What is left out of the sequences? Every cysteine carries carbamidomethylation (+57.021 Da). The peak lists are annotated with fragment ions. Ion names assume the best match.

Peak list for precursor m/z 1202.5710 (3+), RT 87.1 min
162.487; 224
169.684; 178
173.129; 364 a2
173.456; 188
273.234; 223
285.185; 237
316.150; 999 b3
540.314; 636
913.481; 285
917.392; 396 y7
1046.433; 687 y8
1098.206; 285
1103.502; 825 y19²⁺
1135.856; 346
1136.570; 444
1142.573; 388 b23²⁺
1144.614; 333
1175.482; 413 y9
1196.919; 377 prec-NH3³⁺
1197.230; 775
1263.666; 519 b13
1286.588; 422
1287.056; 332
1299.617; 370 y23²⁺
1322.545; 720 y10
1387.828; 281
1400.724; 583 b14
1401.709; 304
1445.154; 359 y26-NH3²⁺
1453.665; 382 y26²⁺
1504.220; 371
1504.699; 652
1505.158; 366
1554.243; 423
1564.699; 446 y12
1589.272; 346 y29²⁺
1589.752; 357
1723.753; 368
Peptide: TVDLGLTGNHGVVHPSLADSANKFEENTYCFGR
Confidence: fairly confident
Modifications: only the fixed ones | Chemical formula: C156H237N45O52S | Explained intensity: 50% | Observed mass: 3604.691 Da | Order not shown by the fragments: T1-D3, G5-T7, G8-H10, G11-V13, P15-A21, N22-K23, N27-R33

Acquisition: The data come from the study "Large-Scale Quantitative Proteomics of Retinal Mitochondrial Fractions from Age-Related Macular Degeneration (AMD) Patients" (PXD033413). The sample was sourced from Homo sapiens. Enzyme: trypsin. The spectra were recorded on Orbitrap Fusion Lumos.